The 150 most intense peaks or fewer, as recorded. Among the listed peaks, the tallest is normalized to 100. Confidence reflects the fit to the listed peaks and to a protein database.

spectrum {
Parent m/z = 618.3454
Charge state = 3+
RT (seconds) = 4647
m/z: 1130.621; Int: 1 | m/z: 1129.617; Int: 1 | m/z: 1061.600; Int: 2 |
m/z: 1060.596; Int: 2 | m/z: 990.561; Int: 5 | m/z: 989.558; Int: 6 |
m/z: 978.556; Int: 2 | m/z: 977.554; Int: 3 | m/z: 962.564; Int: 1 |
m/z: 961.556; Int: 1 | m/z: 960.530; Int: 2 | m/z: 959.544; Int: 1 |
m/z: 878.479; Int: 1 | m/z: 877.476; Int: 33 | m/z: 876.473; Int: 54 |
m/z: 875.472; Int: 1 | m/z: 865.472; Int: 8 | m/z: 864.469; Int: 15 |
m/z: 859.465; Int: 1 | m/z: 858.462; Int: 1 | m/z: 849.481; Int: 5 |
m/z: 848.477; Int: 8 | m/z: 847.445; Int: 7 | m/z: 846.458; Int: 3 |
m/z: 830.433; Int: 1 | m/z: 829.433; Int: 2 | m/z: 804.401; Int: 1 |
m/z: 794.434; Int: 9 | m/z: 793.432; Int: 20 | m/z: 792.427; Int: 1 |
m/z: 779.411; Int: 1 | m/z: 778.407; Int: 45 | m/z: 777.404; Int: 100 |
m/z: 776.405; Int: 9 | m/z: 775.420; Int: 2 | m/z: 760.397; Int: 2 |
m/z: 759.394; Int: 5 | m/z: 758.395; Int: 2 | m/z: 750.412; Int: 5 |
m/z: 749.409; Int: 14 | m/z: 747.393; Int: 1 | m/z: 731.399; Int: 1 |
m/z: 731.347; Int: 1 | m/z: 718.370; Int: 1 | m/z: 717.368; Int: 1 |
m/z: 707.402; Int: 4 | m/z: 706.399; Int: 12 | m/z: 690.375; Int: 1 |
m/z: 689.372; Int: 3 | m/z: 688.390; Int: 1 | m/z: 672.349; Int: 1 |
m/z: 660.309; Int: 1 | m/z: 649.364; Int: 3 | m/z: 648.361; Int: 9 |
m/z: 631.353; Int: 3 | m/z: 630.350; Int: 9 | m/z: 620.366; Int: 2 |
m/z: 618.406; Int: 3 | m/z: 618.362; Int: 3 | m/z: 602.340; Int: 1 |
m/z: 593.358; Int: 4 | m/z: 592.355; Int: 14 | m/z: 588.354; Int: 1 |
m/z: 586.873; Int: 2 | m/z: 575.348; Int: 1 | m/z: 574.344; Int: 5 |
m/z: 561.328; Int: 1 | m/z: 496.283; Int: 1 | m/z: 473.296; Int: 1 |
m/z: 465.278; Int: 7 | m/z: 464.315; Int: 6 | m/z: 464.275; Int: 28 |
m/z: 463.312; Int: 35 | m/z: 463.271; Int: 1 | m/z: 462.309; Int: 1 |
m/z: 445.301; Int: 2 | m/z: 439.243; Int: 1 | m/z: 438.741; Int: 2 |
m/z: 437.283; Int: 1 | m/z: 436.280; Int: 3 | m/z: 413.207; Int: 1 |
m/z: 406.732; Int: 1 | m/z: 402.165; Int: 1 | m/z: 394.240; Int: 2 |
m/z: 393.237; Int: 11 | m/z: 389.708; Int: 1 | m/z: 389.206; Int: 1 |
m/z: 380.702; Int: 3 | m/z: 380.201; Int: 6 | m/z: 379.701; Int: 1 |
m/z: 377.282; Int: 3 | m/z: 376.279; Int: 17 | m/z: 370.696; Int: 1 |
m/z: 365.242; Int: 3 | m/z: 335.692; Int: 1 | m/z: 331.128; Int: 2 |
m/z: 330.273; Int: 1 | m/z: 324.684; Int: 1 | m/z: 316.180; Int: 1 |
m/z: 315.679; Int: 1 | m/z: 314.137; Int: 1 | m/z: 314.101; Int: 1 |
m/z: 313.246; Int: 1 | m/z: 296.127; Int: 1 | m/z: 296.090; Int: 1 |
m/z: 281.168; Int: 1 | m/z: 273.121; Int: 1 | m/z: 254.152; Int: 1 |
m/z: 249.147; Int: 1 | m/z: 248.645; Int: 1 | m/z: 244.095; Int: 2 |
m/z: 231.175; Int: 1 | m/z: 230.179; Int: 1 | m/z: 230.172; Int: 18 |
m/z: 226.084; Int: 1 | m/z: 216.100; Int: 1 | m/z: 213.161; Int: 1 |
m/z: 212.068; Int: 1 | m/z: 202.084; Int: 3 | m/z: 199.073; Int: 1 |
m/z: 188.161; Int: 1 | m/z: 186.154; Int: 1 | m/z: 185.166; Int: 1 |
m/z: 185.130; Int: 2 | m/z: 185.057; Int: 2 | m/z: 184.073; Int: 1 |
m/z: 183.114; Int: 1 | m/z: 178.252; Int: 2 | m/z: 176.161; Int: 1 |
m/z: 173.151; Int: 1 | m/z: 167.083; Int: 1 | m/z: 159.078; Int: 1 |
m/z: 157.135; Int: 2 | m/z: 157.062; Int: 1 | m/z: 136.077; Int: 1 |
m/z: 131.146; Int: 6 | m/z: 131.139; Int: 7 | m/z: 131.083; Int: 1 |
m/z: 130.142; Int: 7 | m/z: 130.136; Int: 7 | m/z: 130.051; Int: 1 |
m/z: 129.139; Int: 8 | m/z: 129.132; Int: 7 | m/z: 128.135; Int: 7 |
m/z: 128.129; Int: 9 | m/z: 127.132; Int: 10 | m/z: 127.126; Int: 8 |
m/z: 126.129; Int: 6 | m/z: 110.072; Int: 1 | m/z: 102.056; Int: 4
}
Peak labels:
m/z 102.056: imm. E
m/z 126.129: reporter ion
m/z 127.126: reporter ion
m/z 127.132: reporter ion
m/z 128.129: reporter ion
m/z 128.135: reporter ion
m/z 129.132: reporter ion
m/z 129.139: reporter ion
m/z 130.136: reporter ion
m/z 130.142: reporter ion
m/z 131.083: internal AS-CO
m/z 131.139: reporter ion
m/z 131.146: reporter ion
m/z 136.077: imm. Y
m/z 157.135: internal IA-CO
m/z 159.078: internal AS
m/z 184.073: internal SN-H2O
m/z 185.130: internal IA
m/z 185.166: internal VI-CO
m/z 202.084: internal SN
m/z 213.161: internal VI
m/z 216.100: internal NE-CO
m/z 226.084: internal NE-H2O
m/z 230.172: tag ion
m/z 231.175: tag ion+i
m/z 244.095: internal NE
m/z 273.121: internal ASN
m/z 296.127: internal PSE-H2O
m/z 314.137: internal PSE
m/z 331.128: internal SNE
m/z 365.242: a1
m/z 376.279: y1
m/z 377.282: y1+i
m/z 393.237: b1
m/z 394.240: b1+i
m/z 402.165: internal ASNE
m/z 413.207: internal PSEV
m/z 436.280: a2
m/z 437.283: a2+i
m/z 445.301: y2-H2O
m/z 463.312: y2
m/z 464.275: b2
m/z 464.315: y2+i
m/z 465.278: b2+i
m/z 561.328: b3
m/z 574.344: y3-H2O
m/z 575.348: y3-H2O+i
m/z 592.355: y3
m/z 593.358: y3+i
m/z 620.366: a4
m/z 630.350: b4-H2O
m/z 631.353: b4-H2O+i
m/z 648.361: b4
m/z 649.364: b4+i
m/z 688.390: y4-H2O
m/z 689.372: y4-NH3
m/z 690.375: y4-NH3+i
m/z 706.399: y4
m/z 707.402: y4+i
m/z 749.409: a5
m/z 750.412: a5+i
m/z 759.394: b5-H2O
m/z 760.397: b5-H2O+i
m/z 775.420: y5-H2O
m/z 776.405: y5-NH3
m/z 777.404: b5
m/z 778.407: b5+i
m/z 779.411: b5+2i
m/z 793.432: y5
m/z 794.434: y5+i
m/z 846.458: y6-H2O
m/z 847.445: y6-NH3
m/z 848.477: a6
m/z 849.481: a6+i
m/z 858.462: b6-H2O
m/z 859.465: b6-H2O+i
m/z 864.469: y6
m/z 865.472: y6+i
m/z 876.473: b6
m/z 877.476: b6+i
m/z 878.479: b6+2i
m/z 959.544: y7-H2O
m/z 960.530: y7-NH3
m/z 977.554: y7
m/z 978.556: y7+i
m/z 989.558: b7
m/z 990.561: b7+i
m/z 1060.596: b8
m/z 1061.600: b8+i
m/z 1129.617: b9-H2O
m/z 1130.621: b9-H2O+i
Ranked matches:
1. [+229.1629]-YAPSEVIASNESK[+229.1629] | very strong, 99%
Modified residues: a TMT 6/10/11-plex tag on the N-terminus and a TMT 6/10/11-plex tag on K13
Elemental formula: C76[13C]8H135N17[15N]2O27
Monoisotopic mass: 1851.9984 Da
Precursor error: +8.6 ppm
Matched intensity: 91%
Backbone bonds with an ion: 12 of 12
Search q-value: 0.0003
Protein match: Putative cell wall binding repeat 2-containing protein (Dhaf_4483, B8FWI6)
Residues: 632-644
Observed mass: 1852.014 Da
Specificity: one end was not made by the enzyme

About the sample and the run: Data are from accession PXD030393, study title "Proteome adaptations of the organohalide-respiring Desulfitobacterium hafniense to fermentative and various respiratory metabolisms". The sample was sourced from Desulfitobacterium hafniense DCB-2. Conditions of this sample: strain: DCB-2; material: cells; extract: OFF-Gel peptide fraction; fraction: 02. Enzyme used for proteolysis: trypsin. The mass spectrometer used was Orbitrap Fusion Lumos, with HCD as the fragmentation method.